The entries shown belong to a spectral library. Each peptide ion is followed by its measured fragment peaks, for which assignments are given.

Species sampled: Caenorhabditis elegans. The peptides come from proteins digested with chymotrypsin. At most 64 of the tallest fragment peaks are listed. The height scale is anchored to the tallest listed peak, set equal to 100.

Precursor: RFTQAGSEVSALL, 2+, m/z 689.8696
(132.10, 3) "y1";(157.13, 5) "internal AL-CO";(159.08, 3) "internal SA";(169.10, 5);(183.11, 2);(185.13, 4) "internal AL"
(185.16, 4);(199.07, 6) "internal SE-H2O";(199.18, 2);(211.11, 2);(213.16, 6);(215.14, 2)
(217.08, 3) "internal SE";(227.14, 2);(233.15, 2);(240.13, 2);(243.13, 3);(245.19, 19) "y2"
(256.09, 2) "internal GSE-H2O";(272.16, 5) "internal SAL";(272.18, 2);(274.10, 2) "internal GSE";(280.13, 6);(298.14, 5)
(302.66, 2);(304.18, 2) "b2";(327.13, 2);(385.17, 2);(405.23, 3) "b3";(558.78, 2) "b11-H2O++"
(576.33, 3) "a5";(604.32, 12) "b5";(661.34, 25) "b6";(720.38, 2) "a7";(730.36, 16) "b7-H2O";(748.37, 30) "b7"
(831.41, 3);(849.42, 12) "a8";(859.41, 24) "b8-H2O";(877.42, 100) "b8";(912.47, 3);(930.48, 2)
(946.42, 1);(948.49, 8) "a9";(958.48, 3) "b9-H2O";(976.49, 16) "b9";(1009.49, 5);(1017.48, 3)
(1019.52, 2);(1027.50, 10);(1033.50, 2);(1035.52, 8) "a10";(1045.51, 48) "b10-H2O";(1062.53, 2)
(1063.52, 24) "b10";(1076.55, 1);(1088.55, 3);(1104.54, 4);(1106.56, 66) "a11";(1116.54, 3) "b11-H2O"
(1134.55, 72) "b11";(1166.48, 2);(1219.64, 5) "a12";(1247.64, 5) "b12"
Est. probability: 99%

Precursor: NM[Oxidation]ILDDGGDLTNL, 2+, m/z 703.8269
(132.10, 4) "y1";(166.09, 7);(170.09, 9);(181.06, 22);(183.11, 4);(185.16, 10)
(187.11, 11);(197.13, 5) "internal LT-H2O";(198.09, 8) "b2-CH4SO";(200.14, 9);(212.09, 19);(213.16, 6)
(215.14, 4) "internal LT";(216.10, 18) "internal TN";(228.13, 5) "y2-H2O";(229.12, 31) "y2-NH3";(230.08, 6) "internal DGG";(245.06, 8) "b2-NH3"
(246.15, 22) "y2";(262.09, 100) "b2";(266.15, 5);(284.16, 13);(311.17, 11) "b3-CH4SO";(313.12, 4)
(315.17, 4);(326.17, 6);(330.15, 5);(330.17, 9) "y3-NH3";(345.10, 11) "internal DDGG";(347.17, 5) "a3"
(347.19, 4) "y3";(358.14, 7) "b3-NH3";(375.17, 65) "b3";(426.20, 4);(442.12, 6);(444.21, 4) "internal DLTN"
(458.19, 5);(460.13, 12);(460.26, 4) "a4";(488.25, 20) "b4";(507.25, 6);(541.23, 4)
(555.21, 8);(573.22, 15);(603.28, 14) "b5";(638.35, 4);(656.25, 7);(656.36, 6)
(668.29, 5);(674.26, 4);(686.30, 15);(688.33, 6);(718.31, 11) "b6";(751.33, 4)
(769.34, 5);(769.45, 8);(775.33, 5) "b7";(787.34, 4) "y8-NH3";(832.35, 5) "b8";(883.38, 6) "b9-CH4SO"
(900.49, 7);(929.37, 8) "b9-H2O";(947.38, 40) "b9";(1112.56, 6)
Est. probability: 99%

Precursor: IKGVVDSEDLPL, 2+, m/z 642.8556
(129.10, 5);(143.08, 2);(157.13, 6);(183.15, 4);(185.13, 15);(201.12, 1)
(203.14, 3);(211.14, 4) "y2-H2O";(214.12, 2);(229.15, 100) "y2";(242.19, 2) "b2";(256.17, 44) "internal GVV"
(274.18, 1);(282.18, 3) "b3-NH3";(285.16, 5);(299.21, 4) "b3";(313.19, 4);(314.10, 1) "internal DSE-H2O"
(324.23, 2) "y3-H2O";(327.20, 24);(332.11, 3) "internal DSE";(341.26, 9);(353.22, 2);(369.25, 7)
(370.28, 2) "a4";(384.26, 2) "internal KGVV";(385.21, 2);(395.27, 4);(398.24, 14);(398.28, 2) "b4"
(412.26, 2);(412.29, 3);(440.29, 4);(447.14, 4) "internal DSED";(466.30, 1);(466.34, 1)
(469.35, 2) "a5";(483.33, 1);(497.35, 4) "b5";(511.32, 3);(528.19, 1);(542.21, 1)
(546.20, 3);(560.22, 3);(565.05, 6);(583.06, 17);(587.27, 2);(612.37, 3) "b6"
(698.30, 1);(702.29, 4);(716.31, 2);(815.38, 2);(828.45, 3) "b8";(830.39, 3)
(844.41, 2);(858.42, 1);(915.48, 1) "a9";(925.46, 3) "b9-H2O";(943.47, 26) "b9";(957.49, 4)
(971.47, 2);(1028.56, 7) "a10";(1038.55, 2) "b10-H2O";(1056.56, 11) "b10"
Est. probability: 99%

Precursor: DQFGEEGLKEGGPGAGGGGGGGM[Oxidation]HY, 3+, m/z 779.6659
(187.07, 20);(205.10, 10);(209.06, 11);(216.10, 11) "a2";(226.08, 13) "b2-H2O";(227.07, 33) "b2-NH3"
(230.15, 14);(244.09, 100) "b2";(294.18, 21);(316.11, 9) "internal GEE";(319.14, 33) "y2";(334.14, 10) "internal FGE"
(372.19, 7) "internal KEGG";(384.19, 16);(391.16, 7) "b3";(395.23, 6);(402.20, 10);(431.16, 8) "b4-NH3"
(452.25, 24);(458.23, 8);(486.22, 7);(515.28, 8);(526.26, 6);(549.27, 8)
(567.28, 77);(573.24, 8) "y6-CH4SO";(580.22, 6) "y5";(596.34, 8);(597.30, 10);(630.27, 12) "y7-CH4SO"
(637.24, 9) "y6";(680.37, 16);(687.29, 19) "y8-CH4SO";(694.27, 10) "y7";(743.36, 7);(744.31, 16) "y9-CH4SO"
(751.29, 9) "y8";(761.42, 19);(783.32, 7);(801.33, 56) "y10-CH4SO";(808.31, 16) "y9";(816.37, 7) "y19++"
(865.33, 37) "y10";(872.37, 11) "y20-NH3++";(890.43, 6);(929.39, 17) "y12-CH4SO";(936.37, 8) "y11";(993.39, 8) "y12"
(1026.44, 31) "y13-CH4SO";(1083.47, 12) "y14-CH4SO";(1090.44, 14) "y13";(1140.49, 34) "y15-CH4SO";(1147.46, 7) "y14";(1204.49, 20) "y15"
(1251.52, 13);(1269.53, 15) "y16-CH4SO";(1333.53, 8) "y16";(1397.63, 21) "y17-CH4SO";(1461.63, 9) "y17";(1567.73, 6) "y19-CH4SO"
(1882.84, 14) "y22-CH4SO";(1946.84, 7) "y22";(2029.91, 10) "y23-CH4SO";(2093.91, 7) "y23"
Est. probability: 99%